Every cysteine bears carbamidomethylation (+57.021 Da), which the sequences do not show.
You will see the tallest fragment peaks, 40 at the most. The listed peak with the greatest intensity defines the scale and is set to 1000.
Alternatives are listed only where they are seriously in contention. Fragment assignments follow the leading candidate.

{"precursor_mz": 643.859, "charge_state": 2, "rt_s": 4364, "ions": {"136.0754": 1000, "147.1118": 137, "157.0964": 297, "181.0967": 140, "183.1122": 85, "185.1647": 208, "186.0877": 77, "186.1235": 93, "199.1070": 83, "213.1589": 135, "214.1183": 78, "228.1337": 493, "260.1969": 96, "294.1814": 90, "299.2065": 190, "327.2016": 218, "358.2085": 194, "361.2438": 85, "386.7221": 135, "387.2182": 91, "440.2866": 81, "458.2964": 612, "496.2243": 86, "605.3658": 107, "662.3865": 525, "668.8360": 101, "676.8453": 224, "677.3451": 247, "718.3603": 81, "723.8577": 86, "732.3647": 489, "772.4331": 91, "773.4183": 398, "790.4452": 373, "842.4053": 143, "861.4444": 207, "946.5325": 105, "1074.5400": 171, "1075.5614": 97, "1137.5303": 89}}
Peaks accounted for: 147.1118 = y1, 185.1647 = a2, 213.1589 = b2, 299.2065 = a3, 327.2016 = b3, 358.2085 = y3, 861.4444 = y7, 1074.5400 = y9
Proposed peptide: IVNVVQFEPNK (prob. 0.99)
Modifications: none
Calculated mass: 1285.7030 Da
Matched intensity: 18%
Backbone bonds with an ion: 5 of 10
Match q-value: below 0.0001
Species: Cricetulus griseus
Likely also present: VGAVDADKHQSLGGQYGVQGFPTIK (4+, m/z 643.83): 157.0964 = b2, 228.1337 = b3, 260.1969 = y2, 361.2438 = y3, 458.2964 = y4, 605.3658 = y5, 662.3865 = y6, 790.4452 = y7, 946.5325 = y9

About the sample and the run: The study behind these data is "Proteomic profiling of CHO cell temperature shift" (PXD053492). The sample under study is from Cricetulus griseus. The sample: strain: CHO-K1 (monoclonal antibody producing); material: cells; medium: SFM-II; treatment: 37 °C (no shift). Cleaved with trypsin. The spectra come from Orbitrap Eclipse, and fragmentation was by HCD.